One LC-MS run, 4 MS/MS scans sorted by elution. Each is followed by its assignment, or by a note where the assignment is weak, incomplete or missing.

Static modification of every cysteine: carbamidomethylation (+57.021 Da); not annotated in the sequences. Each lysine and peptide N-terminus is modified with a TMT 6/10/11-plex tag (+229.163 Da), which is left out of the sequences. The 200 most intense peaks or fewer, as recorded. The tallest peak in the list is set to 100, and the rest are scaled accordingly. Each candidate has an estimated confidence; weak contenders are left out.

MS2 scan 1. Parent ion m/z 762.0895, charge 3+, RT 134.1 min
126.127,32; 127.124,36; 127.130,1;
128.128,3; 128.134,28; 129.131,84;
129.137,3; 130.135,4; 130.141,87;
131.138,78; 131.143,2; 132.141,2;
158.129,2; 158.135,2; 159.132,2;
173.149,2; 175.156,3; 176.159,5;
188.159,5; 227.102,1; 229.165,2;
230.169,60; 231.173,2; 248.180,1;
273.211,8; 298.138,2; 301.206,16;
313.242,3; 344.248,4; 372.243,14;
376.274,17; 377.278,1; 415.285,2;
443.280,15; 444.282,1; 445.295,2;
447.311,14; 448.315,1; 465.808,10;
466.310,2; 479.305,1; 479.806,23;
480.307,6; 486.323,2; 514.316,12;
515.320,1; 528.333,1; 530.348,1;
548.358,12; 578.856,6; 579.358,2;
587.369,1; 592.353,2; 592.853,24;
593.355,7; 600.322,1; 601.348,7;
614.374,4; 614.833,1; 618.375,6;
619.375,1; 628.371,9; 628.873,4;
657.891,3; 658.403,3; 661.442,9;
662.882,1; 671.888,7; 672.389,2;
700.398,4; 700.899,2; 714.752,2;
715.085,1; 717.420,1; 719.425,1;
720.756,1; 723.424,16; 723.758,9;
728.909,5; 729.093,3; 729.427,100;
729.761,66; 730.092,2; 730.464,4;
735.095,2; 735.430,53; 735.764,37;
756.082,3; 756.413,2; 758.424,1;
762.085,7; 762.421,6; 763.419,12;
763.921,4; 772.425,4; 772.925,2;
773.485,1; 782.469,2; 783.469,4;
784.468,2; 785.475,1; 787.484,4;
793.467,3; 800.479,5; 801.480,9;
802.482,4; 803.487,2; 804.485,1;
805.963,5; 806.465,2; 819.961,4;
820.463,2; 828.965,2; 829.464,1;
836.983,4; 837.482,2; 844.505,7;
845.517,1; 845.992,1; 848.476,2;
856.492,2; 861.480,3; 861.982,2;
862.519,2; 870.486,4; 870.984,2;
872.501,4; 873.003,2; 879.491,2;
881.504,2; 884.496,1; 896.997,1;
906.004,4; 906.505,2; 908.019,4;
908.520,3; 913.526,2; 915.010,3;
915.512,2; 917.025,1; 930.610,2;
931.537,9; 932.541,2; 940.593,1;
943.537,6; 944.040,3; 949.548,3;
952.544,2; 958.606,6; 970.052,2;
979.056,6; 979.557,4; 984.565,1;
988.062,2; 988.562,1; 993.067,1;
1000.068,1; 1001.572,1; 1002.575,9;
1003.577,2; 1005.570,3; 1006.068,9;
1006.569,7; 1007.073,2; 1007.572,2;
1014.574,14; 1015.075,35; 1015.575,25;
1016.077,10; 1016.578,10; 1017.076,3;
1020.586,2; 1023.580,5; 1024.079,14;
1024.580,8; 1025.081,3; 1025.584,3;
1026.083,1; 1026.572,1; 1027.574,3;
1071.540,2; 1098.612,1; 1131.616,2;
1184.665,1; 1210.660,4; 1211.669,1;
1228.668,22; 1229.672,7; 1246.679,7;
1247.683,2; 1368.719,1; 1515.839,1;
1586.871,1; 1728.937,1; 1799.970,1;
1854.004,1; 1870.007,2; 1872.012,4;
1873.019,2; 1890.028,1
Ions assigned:
ion	m/z
prec-H3PO4+++	729.43
reporter ion	130.14
reporter ion	129.13
reporter ion	131.14
prec-H3PO4+++ isotope	729.76
tag ion	230.17
reporter ion	127.12
reporter ion	126.13
reporter ion	128.13
b8++	592.85
b6++	479.81
y11-H3PO4	1228.67
y1	376.27
b1	301.21
b3	443.28
b2	372.24
y2	447.31
y3	548.36
b4	514.32
y8-H3PO4	931.54
y4	661.44
y9-H3PO4	1002.58
b9++	628.37
a1	273.21
y7-H3PO4	844.51
y11-H3PO4 isotope	1229.67
b10++	671.89
b5	601.35
prec+++	762.09
b8++ isotope	593.36
prec+++ isotope	762.42
y16-H3PO4++	943.54
b6	958.61
b6++ isotope	480.31
b12++	728.91
b15-H3PO4++	870.49
b11++	700.40
b14-H3PO4++	819.96
y14-H3PO4++	872.50
y15-H3PO4++	908.02
a2	344.25
y5-H3PO4	730.46
b16-H3PO4++	906.00
y6-H3PO4	787.48
y13-H3PO4++	836.98
reporter ion	130.14
b9++ isotope	628.87
y16-H3PO4++ isotope	944.04
reporter ion	129.14
y12-H3PO4++	793.47
y15-H3PO4++ isotope	908.52
prec-H2O+++	756.08
reporter ion	128.13
tag ion isotope	231.17
y8-H3PO4 isotope	932.54
y9-H3PO4 isotope	1003.58
a6	930.61
b10++ isotope	672.39
b15-H3PO4++ isotope	870.98
a3	415.29
a4	486.32
y10-H3PO4	1131.62
y14-H3PO4++ isotope	873.00
b16-H3PO4++ isotope	906.51
b14-H3PO4++ isotope	820.46
internal-SK	445.30
b11++ isotope	700.90
reporter ion isotope	132.14
y13-H3PO4++ isotope	837.48
prec-H3PO4+++ 2nd isotope	730.09
prec-H2O+++ isotope	756.41
internal-PEA	298.14
reporter ion	131.14
b4 isotope	515.32
internal-PE	227.10
y11-H3PO4++	614.83
b6-H2O	940.59
y1 isotope	377.28
y3-H2O	530.35
b10-H2O++	662.88
y2 isotope	448.32
b7++	528.33
internal-AASK	587.37
b3 isotope	444.28
reporter ion	127.13
Candidate: AAAASKPEASGGS(+79.97)LTAK
Match probability: 98%

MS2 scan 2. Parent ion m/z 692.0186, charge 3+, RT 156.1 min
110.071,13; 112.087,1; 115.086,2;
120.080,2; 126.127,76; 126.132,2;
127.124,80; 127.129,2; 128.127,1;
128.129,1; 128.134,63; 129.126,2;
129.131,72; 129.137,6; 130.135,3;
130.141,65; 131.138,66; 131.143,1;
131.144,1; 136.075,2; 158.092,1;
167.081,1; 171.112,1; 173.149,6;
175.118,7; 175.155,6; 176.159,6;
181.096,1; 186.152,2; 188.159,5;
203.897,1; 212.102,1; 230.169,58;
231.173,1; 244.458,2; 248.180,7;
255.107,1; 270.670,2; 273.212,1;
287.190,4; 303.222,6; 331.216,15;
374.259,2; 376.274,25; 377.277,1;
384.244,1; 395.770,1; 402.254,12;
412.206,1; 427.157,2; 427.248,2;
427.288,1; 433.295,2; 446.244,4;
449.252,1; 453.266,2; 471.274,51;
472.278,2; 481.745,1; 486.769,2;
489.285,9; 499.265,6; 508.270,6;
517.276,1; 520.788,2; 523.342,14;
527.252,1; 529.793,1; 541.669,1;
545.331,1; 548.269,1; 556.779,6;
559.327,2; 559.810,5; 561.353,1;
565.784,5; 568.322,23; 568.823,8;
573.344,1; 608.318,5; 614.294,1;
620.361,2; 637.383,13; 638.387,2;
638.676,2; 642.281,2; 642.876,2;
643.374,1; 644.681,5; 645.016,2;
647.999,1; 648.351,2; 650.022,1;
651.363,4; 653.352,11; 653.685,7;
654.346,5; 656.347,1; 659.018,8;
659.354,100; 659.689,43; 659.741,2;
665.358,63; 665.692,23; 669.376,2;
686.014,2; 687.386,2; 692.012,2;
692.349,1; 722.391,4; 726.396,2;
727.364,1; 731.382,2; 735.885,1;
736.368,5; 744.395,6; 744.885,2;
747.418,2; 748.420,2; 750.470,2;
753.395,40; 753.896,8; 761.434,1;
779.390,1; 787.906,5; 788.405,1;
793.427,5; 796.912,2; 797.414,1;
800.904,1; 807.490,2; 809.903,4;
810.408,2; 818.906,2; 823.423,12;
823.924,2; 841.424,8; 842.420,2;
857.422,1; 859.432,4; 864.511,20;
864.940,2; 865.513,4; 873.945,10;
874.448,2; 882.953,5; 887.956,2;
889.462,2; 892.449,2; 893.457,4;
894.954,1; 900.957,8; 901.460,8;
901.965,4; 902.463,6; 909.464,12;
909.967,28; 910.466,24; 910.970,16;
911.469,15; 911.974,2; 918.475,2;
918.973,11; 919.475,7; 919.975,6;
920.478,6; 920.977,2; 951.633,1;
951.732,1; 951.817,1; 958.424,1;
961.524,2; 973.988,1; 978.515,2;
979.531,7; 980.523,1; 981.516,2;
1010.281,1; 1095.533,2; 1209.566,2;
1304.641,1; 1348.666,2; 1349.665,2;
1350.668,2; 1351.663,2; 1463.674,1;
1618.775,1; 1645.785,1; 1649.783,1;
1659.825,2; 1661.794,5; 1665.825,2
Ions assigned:
ion	m/z
prec-H3PO4+++	659.35
reporter ion	127.12
reporter ion	126.13
reporter ion	129.13
reporter ion	131.14
reporter ion	130.14
reporter ion	128.13
tag ion	230.17
b3-H3PO4	471.27
prec-H3PO4+++ isotope	659.69
y12++	753.40
y1	376.27
y8++	568.32
y6	864.51
b1	331.22
y2	523.34
y3	637.38
b2	402.25
y14-H3PO4++	823.42
y12++ isotope	753.90
b7-H3PO4	841.42
y8++ isotope	568.82
y7	979.53
b9-H3PO4++	556.78
reporter ion	129.14
b8-H3PO4++	499.27
y12-H2O++	744.40
a1	303.22
y13-H3PO4++	787.91
y8-NH3++	559.81
y10++	654.35
y6 isotope	865.51
reporter ion	130.14
reporter ion	126.13
internal-PTGDRD	642.28
reporter ion	127.13
a2	374.26
b5-H3PO4	669.38
prec+++	692.01
y5	807.49
y4	750.47
y3-NH3	620.36
immonium F	120.08
y14-H3PO4++ isotope	823.92
y12-NH3++	744.89
y7-H2O	961.52
b3-H3PO4 isotope	472.28
reporter ion	129.13
b7-H3PO4 isotope	842.42
y3 isotope	638.39
prec-H2O+++	686.01
b6-H3PO4	726.40
tag ion isotope	231.17
y13-H3PO4++ isotope	788.41
b13-H3PO4++	727.36
reporter ion	131.14
prec+++ isotope	692.35
immonium R-NH3	112.09
internal-PTGDR	527.25
internal-GL	171.11
reporter ion	128.13
b14-H3PO4++	800.90
b2-H2O	384.24
reporter ion	128.13
y1 isotope	377.28
reporter ion	131.14
Candidate: TAS(+79.97)PTGDRDGGLNFK
Match probability: 70%
Other candidates: TASPT(+79.97)GDRDGGLNFK (25%)
The fragments leave the site open.

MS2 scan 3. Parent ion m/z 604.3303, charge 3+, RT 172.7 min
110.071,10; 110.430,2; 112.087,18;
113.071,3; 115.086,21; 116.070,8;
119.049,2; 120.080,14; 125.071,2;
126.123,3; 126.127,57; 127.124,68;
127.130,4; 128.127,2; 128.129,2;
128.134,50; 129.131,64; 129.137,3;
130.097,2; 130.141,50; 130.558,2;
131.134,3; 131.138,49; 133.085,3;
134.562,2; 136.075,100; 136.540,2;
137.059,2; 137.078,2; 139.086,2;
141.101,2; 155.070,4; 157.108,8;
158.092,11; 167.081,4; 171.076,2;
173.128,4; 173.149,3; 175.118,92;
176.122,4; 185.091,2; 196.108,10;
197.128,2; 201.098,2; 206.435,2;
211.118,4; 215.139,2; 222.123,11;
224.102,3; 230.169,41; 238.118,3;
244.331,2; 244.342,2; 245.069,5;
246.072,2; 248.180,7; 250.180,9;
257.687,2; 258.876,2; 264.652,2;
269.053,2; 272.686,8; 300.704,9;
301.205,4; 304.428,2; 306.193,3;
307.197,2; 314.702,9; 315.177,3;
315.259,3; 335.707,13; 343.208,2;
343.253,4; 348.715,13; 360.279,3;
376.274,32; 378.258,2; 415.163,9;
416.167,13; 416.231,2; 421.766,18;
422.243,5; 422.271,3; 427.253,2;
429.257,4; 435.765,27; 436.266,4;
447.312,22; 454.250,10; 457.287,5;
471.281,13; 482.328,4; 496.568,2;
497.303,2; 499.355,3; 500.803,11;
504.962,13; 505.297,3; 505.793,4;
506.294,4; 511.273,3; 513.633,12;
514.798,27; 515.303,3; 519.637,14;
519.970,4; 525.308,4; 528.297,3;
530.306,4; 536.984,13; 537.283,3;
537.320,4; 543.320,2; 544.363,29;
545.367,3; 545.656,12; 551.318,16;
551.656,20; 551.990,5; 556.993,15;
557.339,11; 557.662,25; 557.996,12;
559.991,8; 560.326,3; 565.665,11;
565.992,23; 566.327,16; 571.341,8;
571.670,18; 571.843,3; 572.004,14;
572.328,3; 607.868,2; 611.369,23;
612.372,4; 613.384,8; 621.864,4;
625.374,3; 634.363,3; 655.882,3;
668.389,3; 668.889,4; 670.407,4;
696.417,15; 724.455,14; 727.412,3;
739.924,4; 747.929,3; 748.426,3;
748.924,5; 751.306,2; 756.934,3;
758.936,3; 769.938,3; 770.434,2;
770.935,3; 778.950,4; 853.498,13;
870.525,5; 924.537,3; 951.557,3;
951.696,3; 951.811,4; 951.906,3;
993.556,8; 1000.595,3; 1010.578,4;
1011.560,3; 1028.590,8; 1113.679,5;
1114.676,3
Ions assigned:
ion	m/z
y1	175.12
reporter ion	127.12
reporter ion	129.13
reporter ion	126.13
reporter ion	130.14
reporter ion	128.13
reporter ion	131.14
tag ion	230.17
b5++	435.77
b7++	514.80
b3-NH3	611.37
immonium R-NH3	112.09
prec-H3PO4+++	571.67
b4-NH3	724.46
prec-H3PO4+++ isotope	572.00
b6++	471.28
b5-NH3	853.50
y1-NH3	158.09
b2++	250.18
b3++	314.70
b8++	571.34
b7	1028.59
y1-H2O	157.11
y8-H3PO4++	422.24
b5	870.53
b2-NH3	482.33
b7-H2O++	505.79
reporter ion	127.13
b1	343.25
y1 isotope	176.12
b7-H2O	1010.58
b7-H2O++ isotope	506.29
b3-NH3 isotope	612.37
b9++	621.86
b5++ isotope	436.27
b2	499.36
reporter ion	126.12
b6-NH3	924.54
y5-H3PO4	572.33
reporter ion	129.14
a1	315.26
b7-NH3	1011.56
b8++ isotope	571.84
b12-H3PO4++	769.94
b7++ isotope	515.30
b12-H3PO4++ 2nd isotope	770.94
reporter ion	131.13
a7	1000.60
reporter ion	128.13
y6-H3PO4++	343.21
b12-H3PO4++ isotope	770.43
reporter ion	128.13
b5-NH3++	427.25
Candidate: IRELEASLTS(+79.97)ARR
Match probability: 90%
Other candidates: IRELEASLT(+79.97)SARR (10%)
The fragments leave the site open.
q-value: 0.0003

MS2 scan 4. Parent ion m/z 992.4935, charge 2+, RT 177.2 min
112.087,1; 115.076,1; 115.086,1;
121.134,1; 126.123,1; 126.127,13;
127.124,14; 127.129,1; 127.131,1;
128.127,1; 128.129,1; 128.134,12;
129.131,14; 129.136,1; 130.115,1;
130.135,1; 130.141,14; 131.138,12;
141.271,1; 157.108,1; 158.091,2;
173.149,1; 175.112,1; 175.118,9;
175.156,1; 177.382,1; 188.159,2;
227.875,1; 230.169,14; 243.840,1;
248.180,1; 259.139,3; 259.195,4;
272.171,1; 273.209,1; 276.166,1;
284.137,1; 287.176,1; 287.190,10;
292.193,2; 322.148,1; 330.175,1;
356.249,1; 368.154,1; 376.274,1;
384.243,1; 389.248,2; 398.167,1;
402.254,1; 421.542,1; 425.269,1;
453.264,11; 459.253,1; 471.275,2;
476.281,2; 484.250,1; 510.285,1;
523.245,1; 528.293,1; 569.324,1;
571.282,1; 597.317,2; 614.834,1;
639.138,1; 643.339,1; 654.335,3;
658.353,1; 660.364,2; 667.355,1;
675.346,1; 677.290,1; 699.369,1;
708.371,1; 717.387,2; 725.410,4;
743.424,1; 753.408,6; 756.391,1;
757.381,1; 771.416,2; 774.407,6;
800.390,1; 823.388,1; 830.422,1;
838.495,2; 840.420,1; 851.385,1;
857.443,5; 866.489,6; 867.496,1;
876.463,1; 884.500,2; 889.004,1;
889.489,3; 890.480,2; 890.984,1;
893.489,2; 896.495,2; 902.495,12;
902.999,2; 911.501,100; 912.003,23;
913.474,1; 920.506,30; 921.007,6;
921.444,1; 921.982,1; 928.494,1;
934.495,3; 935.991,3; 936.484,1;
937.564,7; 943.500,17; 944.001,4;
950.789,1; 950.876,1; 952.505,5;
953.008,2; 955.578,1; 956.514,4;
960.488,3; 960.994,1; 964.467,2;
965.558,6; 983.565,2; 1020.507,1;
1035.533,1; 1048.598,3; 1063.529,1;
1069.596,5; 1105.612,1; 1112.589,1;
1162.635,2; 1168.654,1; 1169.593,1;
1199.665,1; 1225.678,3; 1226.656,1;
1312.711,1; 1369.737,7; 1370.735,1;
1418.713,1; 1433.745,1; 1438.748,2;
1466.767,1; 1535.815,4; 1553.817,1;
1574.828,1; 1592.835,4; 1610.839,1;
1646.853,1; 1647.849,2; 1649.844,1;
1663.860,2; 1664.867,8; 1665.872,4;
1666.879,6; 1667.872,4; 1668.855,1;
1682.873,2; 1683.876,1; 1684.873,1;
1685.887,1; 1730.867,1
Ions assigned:
ion	m/z
prec-H3PO4++	943.50
tag ion	230.17
reporter ion	130.14
reporter ion	127.12
reporter ion	129.13
reporter ion	126.13
reporter ion	128.13
reporter ion	131.14
b3-H2O	453.26
b1	287.19
y1	175.12
b8-H3PO4	866.49
b9-H3PO4	965.56
b7-H3PO4	753.41
y8	774.41
y9-CH4SO	857.44
y11-CH4SO	1069.60
y10-CH4SO	956.51
prec-H3PO4++ isotope	944.00
a1	259.20
y13-CH4SO	1225.68
prec-CH4SO++	960.49
b6-H3PO4	654.34
y2-NH3	259.14
y3	389.25
y4	476.28
b5-H3PO4	597.32
y6	660.36
b3	471.28
b8	964.47
y1-NH3	158.09
y7	717.39
y6-NH3	643.34
b7	851.39
immonium R-NH3	112.09
b16-H3PO4	1610.84
b2	384.24
b4-H2O	510.29
y8-NH3	757.38
y9	921.44
b8-H3PO4 isotope	867.50
y10	1020.51
reporter ion	129.14
prec-CH4SO++ isotope	960.99
a7	823.39
reporter ion	127.13
b10-H3PO4	1112.59
reporter ion	130.14
y1-H2O	157.11
reporter ion	126.12
y7-H2O	699.37
y8-H2O	756.39
b9	1063.53
y4-NH3	459.25
reporter ion	128.13
a9	1035.53
a2	356.25
y2	276.17
b4	528.29
y15-H3PO4++	708.37
reporter ion	127.13
reporter ion	128.13
Candidate: GPSGS(+79.97)GVLVM(+15.99)GGPSSLTR
Match probability: 80%
Other candidates: GPS(+79.97)GSGVLVM(+15.99)GGPSSLTR (15%)
The fragments leave the site open.

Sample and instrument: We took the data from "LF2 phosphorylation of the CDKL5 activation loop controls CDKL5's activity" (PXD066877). Species sampled: Chlamydomonas reinhardtii. Sample conditions: method: TMT 6-plex, Q Exactive Plus. Proteolytic enzyme: trypsin. The fragments were produced by HCD.